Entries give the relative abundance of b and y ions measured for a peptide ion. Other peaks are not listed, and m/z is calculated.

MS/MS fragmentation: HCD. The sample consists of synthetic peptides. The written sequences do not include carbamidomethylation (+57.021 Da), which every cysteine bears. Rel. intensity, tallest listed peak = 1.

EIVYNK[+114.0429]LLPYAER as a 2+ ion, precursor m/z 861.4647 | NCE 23
[1380.727,0.02] [y10]
[1217.664,0.02] [y9]
[1103.621,0.02] [y8]
[1087.615,0.06] [b8]
[974.531,0.02] [b7]
[861.446,1.00] [b6]
[748.399,0.04] [y6]
[740.401,0.04] [y11++]
[690.867,0.05] [y10++]
[635.315,0.15] [y5]
[342.202,0.01] [b3]
[243.134,0.01] [b2]

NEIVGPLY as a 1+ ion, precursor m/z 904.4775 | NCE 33
[548.308,0.13] [y5]
[513.267,0.03] [b5]
[456.245,0.06] [b4]
[449.239,0.42] [y4]
[392.218,0.44] [y3]
[357.177,0.83] [b3]
[295.165,0.13] [y2]
[244.093,1.00] [b2]
[182.081,0.03] [y1]

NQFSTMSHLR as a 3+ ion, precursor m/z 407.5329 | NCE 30
[831.414,0.33] [y7]
[744.382,0.38] [y6]
[643.334,0.64] [y5]
[512.294,1.00] [y4]
[489.745,0.12] [y8++]
[425.262,0.35] [y3]
[416.211,0.71] [y7++]
[390.177,0.10] [b3]
[372.695,0.31] [y6++]
[322.171,0.28] [y5++]
[288.203,0.29] [y2]
[256.651,0.18] [y4++]
[243.109,0.19] [b2]
[213.135,0.15] [y3++]
[175.119,0.28] [y1]

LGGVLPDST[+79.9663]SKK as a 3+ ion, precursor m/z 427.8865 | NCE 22
[955.450,0.07] [y8]
[842.366,0.93] [y7]
[652.366,0.02] [b7]
[630.286,0.05] [y5]
[584.784,1.00] [y11++]
[556.273,0.28] [y10++]
[478.228,0.34] [y8++]
[440.287,0.11] [b5]
[421.686,0.45] [y7++]
[362.240,0.02] [y3]
[327.203,0.30] [b4]
[315.647,0.03] [y5++]
[228.134,0.06] [b3]
[171.113,0.29] [b2]
[147.113,0.07] [y1]

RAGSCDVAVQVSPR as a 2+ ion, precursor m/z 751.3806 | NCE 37
[1345.653,0.38] [y13]
[1327.642,0.09] [b13]
[1274.616,0.19] [y12]
[1230.590,0.19] [b12]
[1143.557,0.15] [b11]
[1130.562,0.14] [y10]
[1044.489,0.42] [b10]
[970.532,0.09] [y9]
[916.431,0.40] [b9]
[855.505,0.87] [y8]
[817.362,0.62] [b8]
[756.436,0.20] [y7]
[746.325,0.29] [b7]
[685.399,0.09] [y6]
[647.257,1.00] [b6]
[586.331,0.17] [y5]
[532.230,0.10] [b5]
[458.719,0.15] [b9++]
[458.272,0.10] [y4]
[409.185,0.28] [b8++]
[373.666,0.17] [b7++]
[359.204,0.12] [y3]
[272.172,0.45] [y2]
[175.119,0.34] [y1]

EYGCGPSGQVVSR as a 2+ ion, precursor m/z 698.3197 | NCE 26
[1103.526,0.39] [y11]
[1046.505,0.24] [y10]
[886.474,1.00] [y9]
[829.453,0.77] [y8]
[732.400,0.13] [y7]
[645.368,0.30] [y6]
[633.798,0.09] [y12++]
[552.267,0.41] [y11++]
[523.756,0.13] [y10++]
[460.288,0.16] [y4]
[443.741,0.33] [y9++]
[415.230,0.27] [y8++]
[361.219,0.30] [y3]
[293.113,0.10] [b2]
[262.151,0.37] [y2]
[175.119,0.13] [y1]